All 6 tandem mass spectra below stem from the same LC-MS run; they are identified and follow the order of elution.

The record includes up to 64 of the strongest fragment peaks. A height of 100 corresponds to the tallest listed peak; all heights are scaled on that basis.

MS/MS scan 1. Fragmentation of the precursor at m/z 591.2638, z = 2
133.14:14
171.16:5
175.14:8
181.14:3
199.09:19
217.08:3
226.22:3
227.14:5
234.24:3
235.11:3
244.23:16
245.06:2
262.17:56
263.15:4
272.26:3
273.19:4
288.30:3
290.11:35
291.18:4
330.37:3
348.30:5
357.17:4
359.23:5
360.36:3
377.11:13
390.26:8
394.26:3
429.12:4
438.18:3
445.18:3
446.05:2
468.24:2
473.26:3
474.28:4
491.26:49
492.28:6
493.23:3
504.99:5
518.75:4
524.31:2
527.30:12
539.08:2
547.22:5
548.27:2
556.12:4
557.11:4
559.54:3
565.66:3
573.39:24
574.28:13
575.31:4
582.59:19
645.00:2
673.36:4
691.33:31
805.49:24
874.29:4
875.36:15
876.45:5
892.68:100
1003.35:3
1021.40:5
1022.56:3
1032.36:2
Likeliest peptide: C(+57.02)ESNTVTQSR
How sure: 99%
Fragment ions: y1 (175.14); y2 (262.17); y3 (390.26); y4 (491.26); y7 (805.49); y8 (892.68); b2 (290.11); b3 (377.11); y2-18 (244.23); y5-17 (573.39); y8-17 (875.36); b3-18 (359.23); a1 (133.14); y6 or b6 (691.33); precursor-18^2+ (582.59); y4 13C (492.28); y8-17 13C (876.45)

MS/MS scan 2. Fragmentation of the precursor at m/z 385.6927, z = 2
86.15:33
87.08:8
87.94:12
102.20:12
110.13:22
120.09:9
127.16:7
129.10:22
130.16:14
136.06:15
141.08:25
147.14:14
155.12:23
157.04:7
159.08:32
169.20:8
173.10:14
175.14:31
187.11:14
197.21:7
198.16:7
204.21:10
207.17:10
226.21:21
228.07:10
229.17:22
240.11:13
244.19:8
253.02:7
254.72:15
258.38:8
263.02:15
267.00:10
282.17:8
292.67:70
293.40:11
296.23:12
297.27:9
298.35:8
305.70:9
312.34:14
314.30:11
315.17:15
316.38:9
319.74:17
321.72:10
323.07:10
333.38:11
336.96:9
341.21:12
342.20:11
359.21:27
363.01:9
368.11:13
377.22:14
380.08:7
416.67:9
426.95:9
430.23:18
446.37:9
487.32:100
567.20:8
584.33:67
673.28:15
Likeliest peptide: GEPGAPSR
How sure: 98%
Fragment ions: y1 (175.14); y3 (359.21); y4 (430.23); y5 (487.32); y6 (584.33); y6^2+ (292.67); b2 (187.11); b4 (341.21); y1-18 (157.04); a2 (159.08); y2-18 or y5^2+ (244.19)

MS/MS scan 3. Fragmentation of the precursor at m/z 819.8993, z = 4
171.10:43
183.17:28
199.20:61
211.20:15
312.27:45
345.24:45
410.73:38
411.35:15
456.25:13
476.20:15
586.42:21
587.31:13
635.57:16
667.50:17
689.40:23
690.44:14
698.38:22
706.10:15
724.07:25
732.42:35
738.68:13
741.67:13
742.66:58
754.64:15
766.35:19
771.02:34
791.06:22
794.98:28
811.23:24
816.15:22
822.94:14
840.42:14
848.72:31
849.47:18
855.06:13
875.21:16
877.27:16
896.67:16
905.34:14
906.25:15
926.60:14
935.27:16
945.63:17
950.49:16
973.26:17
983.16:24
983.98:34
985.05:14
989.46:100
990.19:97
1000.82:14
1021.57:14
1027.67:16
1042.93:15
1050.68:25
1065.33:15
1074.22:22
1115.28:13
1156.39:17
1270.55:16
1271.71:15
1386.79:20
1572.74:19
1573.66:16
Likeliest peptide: TPLPTVNERDTENHTSVDGYTEPHIQPTK
How sure: 90%
Fragment ions: y3 (345.24); y5 (586.42); y7^2+ (410.73); y9 (1050.68); y26^3+ (989.46); b2 (199.20); b3 (312.27); a2 (171.10)

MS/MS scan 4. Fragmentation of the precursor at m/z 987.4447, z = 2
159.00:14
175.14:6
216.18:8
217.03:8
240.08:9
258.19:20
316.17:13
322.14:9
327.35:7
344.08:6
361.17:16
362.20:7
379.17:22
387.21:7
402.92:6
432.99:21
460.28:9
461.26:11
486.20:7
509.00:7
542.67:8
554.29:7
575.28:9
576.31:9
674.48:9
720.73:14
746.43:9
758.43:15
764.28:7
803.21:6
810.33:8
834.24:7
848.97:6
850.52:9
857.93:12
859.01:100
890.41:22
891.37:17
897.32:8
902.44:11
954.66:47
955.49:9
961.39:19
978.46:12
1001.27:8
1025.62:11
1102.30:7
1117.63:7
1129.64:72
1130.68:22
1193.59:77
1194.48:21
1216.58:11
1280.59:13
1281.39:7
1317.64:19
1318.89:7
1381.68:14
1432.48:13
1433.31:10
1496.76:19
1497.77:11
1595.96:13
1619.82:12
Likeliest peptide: QSYVDTSPAAPVSYADM(+15.99)R
How sure: 99%
Fragment ions: y1 (175.14); y2 (322.14); y6 (758.43); y8 (954.66); y9 (1025.62); y11 (1193.59); y12 (1280.59); y13 (1381.68); y14 (1496.76); y15 (1595.96); b2 (216.18); b3 (379.17); b11 (1117.63); b12 (1216.58); b3-18 (361.17); b4-18 (460.28); b4-17 (461.26); b5-18 (575.28); b7-17 (764.28); a8 (850.52); precursor-18^2+ (978.46); y8 13C (955.49); y11 13C (1194.48); y14 13C (1497.77)

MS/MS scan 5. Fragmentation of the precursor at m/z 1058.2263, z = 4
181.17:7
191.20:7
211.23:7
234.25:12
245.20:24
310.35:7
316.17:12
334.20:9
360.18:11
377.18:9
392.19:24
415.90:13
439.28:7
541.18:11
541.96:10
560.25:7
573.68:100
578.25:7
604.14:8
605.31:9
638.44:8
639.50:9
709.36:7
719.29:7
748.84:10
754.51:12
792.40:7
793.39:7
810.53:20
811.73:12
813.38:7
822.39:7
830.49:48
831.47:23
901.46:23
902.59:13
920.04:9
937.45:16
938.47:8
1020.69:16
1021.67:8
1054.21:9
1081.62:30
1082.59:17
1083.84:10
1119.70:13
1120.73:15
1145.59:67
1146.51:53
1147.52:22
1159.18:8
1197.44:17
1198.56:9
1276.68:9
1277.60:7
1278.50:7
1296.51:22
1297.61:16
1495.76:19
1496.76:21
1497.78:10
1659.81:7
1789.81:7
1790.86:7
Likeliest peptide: AFDEDEDDPYVPMRPGVATPLVSSSDYMPM(+15.99)APQNVSASK
How sure: 90%
Fragment ions: y2 (234.25); y4 (392.19); y6 (605.31); y8 (830.49); y8^2+ (415.90); y9 (901.46); y11 (1145.59); y11^2+ (573.68); y12 (1276.68); b3 (334.20); b5 (578.25); b7 (822.39); b8 (937.45); b10 (1197.44); b11 (1296.51); y8-17 (813.38); b3-18 (316.17); b5-18 (560.25); b11-18 (1278.50); a2 (191.20); y8 13C (831.47); y9 13C (902.59); b8 13C (938.47); y11 13C (1146.51); y12 13C (1277.60); b11 13C (1297.61)

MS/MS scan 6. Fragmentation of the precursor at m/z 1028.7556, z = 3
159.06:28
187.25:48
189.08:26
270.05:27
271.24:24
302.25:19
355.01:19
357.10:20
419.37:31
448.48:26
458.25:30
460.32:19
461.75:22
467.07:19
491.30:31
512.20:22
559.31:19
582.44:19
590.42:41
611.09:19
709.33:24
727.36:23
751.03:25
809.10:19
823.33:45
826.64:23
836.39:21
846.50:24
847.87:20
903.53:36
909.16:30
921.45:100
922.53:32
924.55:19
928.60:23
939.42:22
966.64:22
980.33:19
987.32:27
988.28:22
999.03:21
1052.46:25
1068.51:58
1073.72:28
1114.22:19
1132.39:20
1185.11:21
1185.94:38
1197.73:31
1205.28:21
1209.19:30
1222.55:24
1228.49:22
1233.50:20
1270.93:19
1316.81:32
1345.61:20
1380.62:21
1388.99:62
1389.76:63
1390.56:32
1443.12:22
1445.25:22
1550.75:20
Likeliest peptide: GSQMSTDTMVSNPMFDASEFPDNYEAGR
How sure: 90%
Fragment ions: y6 (709.33); y8 (921.45); y9 (1068.51); y10 (1197.73); y17^2+ (980.33); b5 (491.30); b9 (939.42); b12-17 (1222.55); y19^2+ or b20-18^2+ (1073.72); y8 13C (922.53)

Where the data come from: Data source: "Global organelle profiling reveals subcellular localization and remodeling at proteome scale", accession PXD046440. The study covers Homo sapiens and Human coronavirus OC43. Native immunoprecipitation of endogenously tagged proteins from HEK293 cells, on-bead tryptic digestion; reverse-phase nanoLC (EasyNano 1200) coupled to Orbitrap Fusion Lumos. Sample conditions: strain: HEK293; material: cells. Cleaved with trypsin. Instrument: Orbitrap Fusion Lumos, HCD. Fragments were measured at unit resolution, so match them within 0.5 m/z.